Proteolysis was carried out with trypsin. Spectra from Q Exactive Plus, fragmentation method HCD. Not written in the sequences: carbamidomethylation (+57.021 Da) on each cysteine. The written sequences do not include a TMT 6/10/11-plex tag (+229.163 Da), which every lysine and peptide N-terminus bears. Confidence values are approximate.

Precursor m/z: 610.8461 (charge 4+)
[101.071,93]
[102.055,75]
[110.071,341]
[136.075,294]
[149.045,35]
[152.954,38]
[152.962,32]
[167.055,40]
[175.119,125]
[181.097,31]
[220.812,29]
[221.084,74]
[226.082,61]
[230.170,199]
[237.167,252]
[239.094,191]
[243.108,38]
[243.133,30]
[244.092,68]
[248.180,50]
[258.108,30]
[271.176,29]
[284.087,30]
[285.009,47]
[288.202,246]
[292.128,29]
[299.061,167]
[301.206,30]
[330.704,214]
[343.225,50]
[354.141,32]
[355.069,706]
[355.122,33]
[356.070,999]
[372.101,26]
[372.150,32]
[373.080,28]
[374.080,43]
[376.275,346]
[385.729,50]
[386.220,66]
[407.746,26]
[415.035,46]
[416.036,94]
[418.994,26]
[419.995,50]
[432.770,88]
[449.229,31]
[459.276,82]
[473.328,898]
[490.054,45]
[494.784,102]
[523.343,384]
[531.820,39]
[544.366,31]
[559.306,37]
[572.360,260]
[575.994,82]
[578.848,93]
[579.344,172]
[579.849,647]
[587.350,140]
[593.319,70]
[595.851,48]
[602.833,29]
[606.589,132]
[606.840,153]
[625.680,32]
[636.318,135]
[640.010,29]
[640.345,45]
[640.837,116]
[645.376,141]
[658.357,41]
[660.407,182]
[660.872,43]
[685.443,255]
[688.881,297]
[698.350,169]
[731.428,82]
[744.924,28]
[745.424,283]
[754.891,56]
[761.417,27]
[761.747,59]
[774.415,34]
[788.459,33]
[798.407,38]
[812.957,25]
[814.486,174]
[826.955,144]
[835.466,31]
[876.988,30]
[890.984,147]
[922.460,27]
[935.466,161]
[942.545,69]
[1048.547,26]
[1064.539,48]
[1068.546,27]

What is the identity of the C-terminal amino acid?
K = lysine.

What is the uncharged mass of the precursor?
Evaluating 4 × (m/z − 1.00728) gives 2439.355 Da.

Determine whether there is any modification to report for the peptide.
None.

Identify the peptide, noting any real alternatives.
YNKPTQEGLYQHFK
Estimated probability: 99%

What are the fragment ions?
376.28	y1+
523.34	y2+
660.41	y3+
330.70	y3++
788.46	y4+
432.77	b3++
531.82	b5++
595.85	b6++
688.88	b8++
745.42	b9++
826.96	b10++
890.98	b11++
640.01	b12+++
386.22	y4-NH3++
606.59	p-NH3++++
101.07	Imm-Q
102.06	Imm-E
110.07	Imm-H
136.08	Imm-Y
230.17	whole tag
606.84	p-NH3++++ M+1
640.35	b12+++ M+1

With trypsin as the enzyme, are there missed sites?
Count: 0.

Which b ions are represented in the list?
b3, b5, b6, b8, b9, b10, b11 and b12.

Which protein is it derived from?
4-hydroxy-tetrahydrodipicolinate synthase (dapA, A0A6P1ZDE2), residues 107 to 120.

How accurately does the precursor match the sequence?
Using the theoretical m/z of 610.8453, one obtains an error of +1.4 ppm.